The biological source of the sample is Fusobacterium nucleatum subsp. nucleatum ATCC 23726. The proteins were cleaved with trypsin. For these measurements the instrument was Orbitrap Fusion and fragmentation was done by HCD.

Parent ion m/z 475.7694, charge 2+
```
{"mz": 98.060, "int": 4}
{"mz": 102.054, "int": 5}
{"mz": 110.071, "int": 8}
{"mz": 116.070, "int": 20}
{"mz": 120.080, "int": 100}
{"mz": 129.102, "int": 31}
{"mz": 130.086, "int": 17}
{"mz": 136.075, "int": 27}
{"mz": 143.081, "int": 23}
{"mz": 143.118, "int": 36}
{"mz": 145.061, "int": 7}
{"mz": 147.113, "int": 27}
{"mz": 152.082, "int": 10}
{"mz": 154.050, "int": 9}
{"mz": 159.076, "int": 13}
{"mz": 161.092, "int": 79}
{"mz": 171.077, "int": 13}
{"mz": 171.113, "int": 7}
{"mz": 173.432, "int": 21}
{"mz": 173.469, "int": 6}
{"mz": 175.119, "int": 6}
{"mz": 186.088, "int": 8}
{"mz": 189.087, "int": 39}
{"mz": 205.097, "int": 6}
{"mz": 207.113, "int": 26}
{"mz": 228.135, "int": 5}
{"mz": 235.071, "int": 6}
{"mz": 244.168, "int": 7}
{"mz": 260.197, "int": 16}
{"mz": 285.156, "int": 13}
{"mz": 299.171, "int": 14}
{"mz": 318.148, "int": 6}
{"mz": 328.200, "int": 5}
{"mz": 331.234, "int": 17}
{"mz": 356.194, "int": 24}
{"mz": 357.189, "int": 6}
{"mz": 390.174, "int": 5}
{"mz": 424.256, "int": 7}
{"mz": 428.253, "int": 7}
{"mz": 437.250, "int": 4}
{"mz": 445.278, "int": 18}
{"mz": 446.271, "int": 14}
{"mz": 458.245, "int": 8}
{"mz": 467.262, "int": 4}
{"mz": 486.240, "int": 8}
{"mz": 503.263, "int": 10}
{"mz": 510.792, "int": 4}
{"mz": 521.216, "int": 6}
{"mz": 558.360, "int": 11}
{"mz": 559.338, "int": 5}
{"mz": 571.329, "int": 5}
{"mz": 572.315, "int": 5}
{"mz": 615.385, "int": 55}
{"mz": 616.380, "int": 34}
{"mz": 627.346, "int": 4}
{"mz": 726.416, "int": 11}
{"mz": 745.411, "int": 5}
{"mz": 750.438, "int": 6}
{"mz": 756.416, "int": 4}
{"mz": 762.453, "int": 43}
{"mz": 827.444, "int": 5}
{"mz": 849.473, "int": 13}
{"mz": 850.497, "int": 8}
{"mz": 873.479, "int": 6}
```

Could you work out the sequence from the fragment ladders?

The precursor ion at m/z 475.7694 carries charge 2+, so its neutral mass is 949.524 Da.

y ladder, read from the C-terminal end, beginning with water plus a proton (19.018):
y1 147.113: +128.095 = K
y2 260.197: +113.084 = L/I
y3 331.234: +71.037 = A
y4 445.278: +114.044 = N
y5 558.360: +113.082 = L/I
y6 615.385: +57.025 = G
y7 762.453: +147.068 = F
Final y -> MH+: 188.08 = tentatively G + M, or S + T, order unknown

From these steps alone: {188.08}FGLNALK. L stands for leucine or isoleucine, which have the same mass.

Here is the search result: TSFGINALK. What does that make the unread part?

188.08 Da is TS, whose residues add up to 188.080.
Calculated mass 949.523 Da; observed 949.524 Da.

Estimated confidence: secure
Fragment matches:
120.08 imm(F)
129.10 y1-H2O
130.09 y1-NH3
143.12 internal GI-CO
147.11 y1
161.09 a2
171.08 b2-H2O
171.11 internal GI
186.09 internal NA
189.09 b2
205.10 internal FG
228.14 internal IN
260.20 y2
285.16 internal GIN
299.17 internal INA
318.15 b3-H2O
331.23 y3
356.19 internal GINA
428.25 y4-NH3
445.28 y4
467.26 precursor-NH3^2
558.36 y5
615.39 y6
762.45 y7